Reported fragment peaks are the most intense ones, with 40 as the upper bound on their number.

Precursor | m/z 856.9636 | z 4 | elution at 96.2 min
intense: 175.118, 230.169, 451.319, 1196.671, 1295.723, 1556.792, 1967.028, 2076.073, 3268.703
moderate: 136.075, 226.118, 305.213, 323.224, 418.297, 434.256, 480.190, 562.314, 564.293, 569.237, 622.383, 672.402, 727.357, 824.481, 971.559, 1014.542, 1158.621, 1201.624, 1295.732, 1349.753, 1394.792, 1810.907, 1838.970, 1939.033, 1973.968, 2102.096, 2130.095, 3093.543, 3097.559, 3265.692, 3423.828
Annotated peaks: 175.118 y(1) +R; 971.559 y(8); 1196.671 y(10) +PQ; 1295.732 y(11) +V; 2076.073 y(17); 434.256 b(1) +(+304.21)-E; 562.314 b(2) +Q; 1349.753 b(6); 1838.970 b(10); 1967.028 b(11) +Q; 2130.095 b(12) +Y; 1939.033 a(11); 2102.096 a(12); 136.075 imm(Y); 305.213 tag ion
Best hit: (+304.21)-EQPEK(+304.21)EPELQQYVPQLQNNTILR with a sodium ion in place of a proton (+21.982 Da); the site is not settled
Reliability: 40%
Other contenders: other, probability 60%
Neutral mass: 3423.825 Da

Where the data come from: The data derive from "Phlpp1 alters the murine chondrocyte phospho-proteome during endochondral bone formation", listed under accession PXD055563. The sample was sourced from Mus musculus. Recorded for this sample: material: chondrocytes; extract: total protein (unenriched); fraction: 12. The digest was prepared with trypsin. Source instrument: Orbitrap Fusion Lumos.